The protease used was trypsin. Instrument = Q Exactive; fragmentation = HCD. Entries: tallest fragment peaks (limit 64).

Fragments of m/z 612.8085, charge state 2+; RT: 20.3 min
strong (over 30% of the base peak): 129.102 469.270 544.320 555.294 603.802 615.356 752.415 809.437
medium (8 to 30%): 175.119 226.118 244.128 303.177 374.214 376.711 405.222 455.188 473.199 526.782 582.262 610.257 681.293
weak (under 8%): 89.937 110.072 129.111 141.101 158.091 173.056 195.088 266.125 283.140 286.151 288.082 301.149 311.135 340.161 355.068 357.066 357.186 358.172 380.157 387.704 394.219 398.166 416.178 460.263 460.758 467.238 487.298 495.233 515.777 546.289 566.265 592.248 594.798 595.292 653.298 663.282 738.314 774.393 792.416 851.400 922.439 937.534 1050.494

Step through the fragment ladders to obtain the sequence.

From precursor m/z 612.8085 and charge 2+, the neutral mass comes to 1223.602 Da.

y series (read from the C-terminus; start 19.018, water plus a proton):
y1 175.119: +156.101 = R
y 303.177: +128.058 = perhaps Q, or A + G (order unknown)
y 374.214: +71.037 = A
y 487.298: +113.084 = L/I
y 544.320: +57.022 = G
y 615.356: +71.036 = A
y 752.415: +137.059 = H
y 809.437: +57.022 = G
y 937.534: +128.097 = K
The last y ion falls 287.08 short of MH+, which corresponds to a stretch that the mass alone does not identify

b fragments, read from the N-terminus, starting with one proton (1.007):
b2 173.056: +172.049 = perhaps D + G (order unknown)
b3 288.082: +115.026 = D
b4 416.178: +128.096 = K
b5 473.199: +57.021 = G
b6 610.257: +137.058 = H
b7 681.293: +71.036 = A
b8 738.314: +57.021 = G
b9 851.400: +113.086 = L/I
b10 922.439: +71.039 = A
b 1050.494: +128.055 = perhaps Q, or A + G (order unknown)
From the last b ion to the whole peptide (MH+ - H2O): 156.11 = R

That gives [172.049 Da]DKGHAGLA[128.055 Da]R; these steps do not settle the rest. I and L are not distinguished.

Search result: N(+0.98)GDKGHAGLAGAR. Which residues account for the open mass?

Gap 172.049 -> N(+0.98)G (172.048)
Gap 128.055 -> GA (128.059)
Peptide mass: 1223.601 Da (calculated).

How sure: 0.99
Identified fragments: 175.119 y1; 303.177 y3; 374.214 y4; 487.298 y5; 544.320 y6; 615.356 y7; 752.415 y8; 376.711 y8++; 809.437 y9; 405.222 y9++; 937.534 y10; 469.270 y10++; 526.782 y11++; 555.294 y12++; 173.056 b2; 288.082 b3; 416.178 b4; 473.199 b5; 610.257 b6; 681.293 b7; 738.314 b8; 851.400 b9; 922.439 b10; 1050.494 b12; 158.091 y1-NH3; 286.151 y3-NH3; 357.186 y4-NH3; 792.416 y9-NH3; 460.758 y10-NH3++; 546.289 y12-H2O++; 398.166 b4-H2O; 455.188 b5-H2O; 592.248 b6-H2O; 663.282 b7-H2O; 582.262 a6; 653.298 a7; 603.802 precursor-H2O++; 195.088 internal GH; 244.128 internal DK; 266.125 internal GHA; 301.149 internal GDK; 358.172 internal GDKG; 394.219 internal KGHA; 110.072 H immonium